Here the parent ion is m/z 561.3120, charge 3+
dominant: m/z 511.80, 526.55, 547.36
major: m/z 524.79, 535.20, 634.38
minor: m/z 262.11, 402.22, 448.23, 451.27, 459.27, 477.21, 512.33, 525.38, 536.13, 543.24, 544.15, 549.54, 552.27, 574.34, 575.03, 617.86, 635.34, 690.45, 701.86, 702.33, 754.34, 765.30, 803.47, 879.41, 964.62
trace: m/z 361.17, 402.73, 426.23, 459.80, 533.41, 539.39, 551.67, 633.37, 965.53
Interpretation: [TMTpro]-SVAAGLNMVSSVSR (99%)
Calculated mass: 1680.9153 Da
Explained intensity: 46%
Bonds covered: 10 of 13
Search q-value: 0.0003
Organism: Streptomyces formicae
Neutral mass: 1680.914 Da
Identified fragments: [(262.11, "y2"), (361.17, "y3"), (402.22, "b6 2+"), (448.23, "y4"), (459.27, "b7 2+"), (524.79, "b8 2+"), (525.38, "y10 2+"), (535.20, "y5"), (536.13, "y5 M+1"), (574.34, "b9 2+"), (617.86, "b10 2+"), (633.37, "b4"), (634.38, "y6"), (635.34, "y6 M+1"), (690.45, "b5"), (701.86, "b12-H2O 2+"), (754.34, "b13 2+"), (765.30, "y7"), (803.47, "b6"), (879.41, "y8")]

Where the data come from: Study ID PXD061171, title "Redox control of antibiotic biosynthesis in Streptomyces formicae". The analysed material came from Streptomyces formicae. Digestion: trypsin. Spectra were recorded on Orbitrap Eclipse using CID fragmentation. Fragment tolerance: 0.5 m/z.